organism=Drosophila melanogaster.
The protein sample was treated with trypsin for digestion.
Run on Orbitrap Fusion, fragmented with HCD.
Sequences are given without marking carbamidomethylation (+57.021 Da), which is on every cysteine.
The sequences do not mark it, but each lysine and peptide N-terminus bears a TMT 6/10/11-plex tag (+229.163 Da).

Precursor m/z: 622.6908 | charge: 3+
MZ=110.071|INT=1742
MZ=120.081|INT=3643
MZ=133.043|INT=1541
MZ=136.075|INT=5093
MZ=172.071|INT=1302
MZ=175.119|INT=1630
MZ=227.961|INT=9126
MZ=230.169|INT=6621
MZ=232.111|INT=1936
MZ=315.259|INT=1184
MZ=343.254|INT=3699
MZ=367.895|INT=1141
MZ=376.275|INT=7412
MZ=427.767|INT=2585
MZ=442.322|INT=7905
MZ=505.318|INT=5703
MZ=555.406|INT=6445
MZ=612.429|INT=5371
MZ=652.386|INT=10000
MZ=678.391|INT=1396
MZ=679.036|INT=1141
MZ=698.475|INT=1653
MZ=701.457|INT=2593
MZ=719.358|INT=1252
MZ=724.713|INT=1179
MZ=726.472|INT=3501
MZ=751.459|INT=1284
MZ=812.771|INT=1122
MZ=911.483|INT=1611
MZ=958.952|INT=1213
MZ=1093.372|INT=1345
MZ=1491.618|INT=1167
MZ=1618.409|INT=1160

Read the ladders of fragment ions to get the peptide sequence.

With a charge of 3+, the precursor at m/z 622.6908 amounts to 1865.051 Da as a neutral molecule.

y ladder, starting at 19.018 for water plus a proton, read from the C-terminus:
y1 376.275: +357.257 = K(+229.16)
y2 505.318: +129.043 = E
y3 652.386: +147.068 = F
y4 751.459: +99.073 = V
y5 911.483: +160.024 = C(+57.02)
The last y ion falls 954.57 short of MH+, which corresponds to residues left unassigned

b ladder from the N-terminus, baseline proton = 1.007:
b1 343.254: +342.247 = L/I with the terminal +229.16
b2 442.322: +99.068 = V
b3 555.406: +113.084 = L/I
b4 612.429: +57.023 = G
b5 726.472: +114.043 = N

Given the precursor mass, the b ion at 726.472 and the y ion at 911.483 break bonds that are 229.11 apart: possibly Q + T (order not shown)

Putting the steps together: LVLGN[229.11]CVFEK. This is not a full sequence. L stands for leucine or isoleucine, which have the same mass.

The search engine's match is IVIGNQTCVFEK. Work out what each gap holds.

QT accounts for the 229.11 gap (calc. 229.106).
Peptide mass: 1865.049 Da (calculated).

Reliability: 99%
Explained peaks: imm. F = 120.081; imm. C(cam) = 133.043; internal GN = 172.071; cleaved tag = 230.169; a1 = 315.259; b1 = 343.254; y1 = 376.275; b2 = 442.322; y2 = 505.318; b3 = 555.406; b4 = 612.429; y3 = 652.386; a5 = 698.475; b5 = 726.472; y4 = 751.459; y5 = 911.483